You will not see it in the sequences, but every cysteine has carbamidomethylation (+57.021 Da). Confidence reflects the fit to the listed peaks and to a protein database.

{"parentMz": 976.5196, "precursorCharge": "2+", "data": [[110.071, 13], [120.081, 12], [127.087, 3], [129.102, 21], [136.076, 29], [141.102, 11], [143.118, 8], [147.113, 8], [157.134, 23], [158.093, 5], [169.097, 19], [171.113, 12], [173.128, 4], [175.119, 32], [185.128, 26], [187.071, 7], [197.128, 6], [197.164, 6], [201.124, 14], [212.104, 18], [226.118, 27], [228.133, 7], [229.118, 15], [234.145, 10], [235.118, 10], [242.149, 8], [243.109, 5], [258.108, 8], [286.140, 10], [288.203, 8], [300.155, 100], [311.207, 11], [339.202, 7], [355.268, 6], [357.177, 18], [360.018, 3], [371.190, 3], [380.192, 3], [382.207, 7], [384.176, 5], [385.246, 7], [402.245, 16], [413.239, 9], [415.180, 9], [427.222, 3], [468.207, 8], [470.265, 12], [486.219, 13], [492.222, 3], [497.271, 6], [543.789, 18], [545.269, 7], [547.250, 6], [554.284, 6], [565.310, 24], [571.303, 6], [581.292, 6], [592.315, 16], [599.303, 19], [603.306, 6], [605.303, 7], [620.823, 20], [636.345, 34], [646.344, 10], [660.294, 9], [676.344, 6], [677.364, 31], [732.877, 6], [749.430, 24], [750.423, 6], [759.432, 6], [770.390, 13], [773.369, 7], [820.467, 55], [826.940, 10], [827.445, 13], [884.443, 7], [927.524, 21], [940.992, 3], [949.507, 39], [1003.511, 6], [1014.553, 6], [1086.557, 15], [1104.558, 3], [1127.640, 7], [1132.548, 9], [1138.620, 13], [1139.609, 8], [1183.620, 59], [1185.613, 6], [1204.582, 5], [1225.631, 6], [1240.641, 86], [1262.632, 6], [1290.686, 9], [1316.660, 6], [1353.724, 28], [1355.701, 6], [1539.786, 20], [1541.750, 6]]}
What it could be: {"ALDLGELGPHEALAYNLR": "high"}
Mods: none; Formula: C87H138N24O27; Bonds covered: 17 of 17; Protein match: Mitochondrial import receptor subunit tom70 (tom70, P23231); Residues: 329-346; Observed mass: 1951.025 Da; Stretches of unproven order: none
Fragment ions: y1 (175.119) | y2 (288.203) | y3 (402.245) | y4 (565.310) | y5 (636.345) | y6 (749.430) | y7 (820.467) | y8 (949.507) | y9 (1086.557) | y9^2 (543.789) | y10 (1183.620) | y10^2 (592.315) | y11 (1240.641) | y11^2 (620.823) | y12 (1353.724) | y12^2 (677.364) | y14 (1539.786) | y14^2 (770.390) | y15^2 (826.940) | y16^2 (884.443) | y17^2 (940.992) | b2 (185.128) | b3 (300.155) | b4 (413.239) | b5 (470.265) | b6 (599.303) | b10 (1003.511) | y1-NH3 (158.093) | y13-H2O^2 (732.877) | b6-H2O (581.292) | a2 (157.134) | a4 (385.246) | a6 (571.303) | internal LG-CO (143.118) | internal LG (171.113) | internal GE (187.071) | internal LD-CO (201.124) | internal NL (228.133) | internal LD (229.118) | internal PH (235.118) | internal DLG (286.140) | internal GELG (357.177) | internal DLGE (415.180) | imm. H (110.071) | imm. Y (136.076) | y15^2 iso1 (827.445)

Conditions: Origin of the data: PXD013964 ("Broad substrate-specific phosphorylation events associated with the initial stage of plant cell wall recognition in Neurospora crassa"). Sample origin: Neurospora crassa. Mycelia lysed, reduced, alkylated, trypsin digested, C18 desalted; 200 µg peptides enriched for phosphopeptides by Fe3+-NTA IMAC; label-free LC-MS/MS on Q Exactive (HF) for global and phospho-proteome. Recorded for this sample: strain: FGSC 2489; genotype: wild type; medium: Vogel's salts, pre-grown on 2% sucrose; treatment: glucomannodextrins; dose: 2 mM; time: 2 minute. Digestion: trypsin.